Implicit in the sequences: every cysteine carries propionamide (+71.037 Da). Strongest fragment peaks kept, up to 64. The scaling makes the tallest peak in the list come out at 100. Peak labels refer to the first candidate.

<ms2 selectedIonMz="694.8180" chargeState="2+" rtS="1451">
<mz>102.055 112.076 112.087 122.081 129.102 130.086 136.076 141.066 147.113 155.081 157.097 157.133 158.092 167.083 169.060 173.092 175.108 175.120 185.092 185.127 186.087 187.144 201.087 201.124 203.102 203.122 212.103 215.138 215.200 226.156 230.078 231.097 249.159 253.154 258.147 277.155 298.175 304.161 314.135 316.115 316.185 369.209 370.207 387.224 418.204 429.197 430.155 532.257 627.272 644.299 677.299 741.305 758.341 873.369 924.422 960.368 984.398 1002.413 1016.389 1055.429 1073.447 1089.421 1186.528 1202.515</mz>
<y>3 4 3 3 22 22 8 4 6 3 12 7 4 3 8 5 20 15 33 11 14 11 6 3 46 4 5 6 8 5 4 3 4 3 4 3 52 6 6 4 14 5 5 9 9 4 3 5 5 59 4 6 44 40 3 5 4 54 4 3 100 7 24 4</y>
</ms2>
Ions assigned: 175.120 -> y1; 304.161 -> y2; 418.204 -> y3; 644.299 -> y5; 758.341 -> y6; 873.369 -> y7; 1002.413 -> y8; 1073.447 -> y9; 1186.528 -> y10; 203.102 -> b2; 316.185 -> b3; 387.224 -> b4; 158.092 -> y1-NH3; 627.272 -> y5-NH3; 984.398 -> y8-H2O; 1055.429 -> y9-H2O; 185.092 -> b2-H2O; 298.175 -> b3-H2O; 369.209 -> b4-H2O; 175.108 -> a2; 157.133 -> int. IA-CO; 173.092 -> int. AE-CO; 185.127 -> int. IA; 187.144 -> int. TI-CO; 201.087 -> int. AE; 212.103 -> int. NP; 215.138 -> int. TI; 230.078 -> int. DN; 316.115 -> int. AED; 429.197 -> int. IAED; 430.155 -> int. AEDN; 102.055 -> imm. E; 112.087 -> imm. R-NH3
Assignment: TTIAEDNPENER
P(correct): 0.99
Next best: n/a
Modifications: none; Calculated monoisotopic mass: 1387.6216 Da; Mass error: -0.1 ppm; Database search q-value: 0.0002; Observed mass: 1387.621 Da; Residues whose order the peaks leave open: P8-E9

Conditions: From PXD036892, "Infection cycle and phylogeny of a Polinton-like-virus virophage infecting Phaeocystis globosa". The study isolates and characterises a virophage (PgVV-14T) that co-infects the alga Phaeocystis globosa together with the giant virus PgV-14T. Proteomics was done on purified viral particles, a virophage-only lysate, and infected versus control cells at early, middle and late infection (4, 6 and 8 h). Experimental condition: method: Q Exactive HF. Peptides were generated by digestion with trypsin. Ion dissociation was performed by HCD.